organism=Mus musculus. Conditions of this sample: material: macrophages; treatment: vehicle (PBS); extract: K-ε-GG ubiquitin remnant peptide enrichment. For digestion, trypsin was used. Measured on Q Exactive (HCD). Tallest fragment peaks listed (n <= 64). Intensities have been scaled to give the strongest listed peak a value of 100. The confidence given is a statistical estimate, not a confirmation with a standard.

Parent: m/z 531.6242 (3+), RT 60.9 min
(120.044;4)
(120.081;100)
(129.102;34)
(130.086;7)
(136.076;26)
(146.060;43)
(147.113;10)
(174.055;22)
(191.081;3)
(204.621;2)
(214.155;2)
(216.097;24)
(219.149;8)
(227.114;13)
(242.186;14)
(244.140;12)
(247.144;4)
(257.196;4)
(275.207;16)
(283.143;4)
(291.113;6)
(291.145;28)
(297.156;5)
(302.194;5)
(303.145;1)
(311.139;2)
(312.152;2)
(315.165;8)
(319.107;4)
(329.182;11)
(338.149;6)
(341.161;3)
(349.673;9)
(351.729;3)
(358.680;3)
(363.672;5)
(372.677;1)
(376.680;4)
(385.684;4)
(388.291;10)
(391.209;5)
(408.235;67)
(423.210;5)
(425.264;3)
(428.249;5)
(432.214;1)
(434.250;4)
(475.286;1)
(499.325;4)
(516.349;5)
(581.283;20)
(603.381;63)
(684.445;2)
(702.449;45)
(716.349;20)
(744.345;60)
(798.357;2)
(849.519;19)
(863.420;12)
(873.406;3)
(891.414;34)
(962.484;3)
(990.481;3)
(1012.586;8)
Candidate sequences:
- SRFW[Trp->Kynurenin]YFVSQLKK (90%)
Elemental formula: C77H113N19O18
Matched intensity: 78%
Cleavages seen: 10 of 11
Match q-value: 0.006
Precursor neutral mass: 1591.851 Da
Annotated peaks:
147.113 → y1
275.207 → y2
388.291 → y3
516.349 → y4
603.381 → y5
302.194 → y5++
702.449 → y6
351.729 → y6++
849.519 → y7
425.264 → y7++
1012.586 → y8
244.140 → b2
391.209 → b3
581.283 → b4
291.145 → b4++
744.345 → b5
372.677 → b5++
891.414 → b6
990.481 → b7
129.102 → y1-H2O
130.086 → y1-NH3
257.196 → y2-H2O
499.325 → y4-NH3
684.445 → y6-H2O
227.114 → b2-NH3
363.672 → b5-H2O++
873.406 → b6-H2O
716.349 → a5
863.420 → a6
962.484 → a7
216.097 → int(SQ)
219.149 → int(FV-CO)
242.186 → int(LK)
247.144 → int(FV)
283.143 → int(YF-CO)
297.156 → int(VSQ-H2O)
311.139 → int(YF)
315.165 → int(VSQ)
329.182 → int(SQL)
338.149 → int(FW[Trp->Kynurenin])
428.249 → int(VSQL)
120.081 → imm F
136.076 → imm Y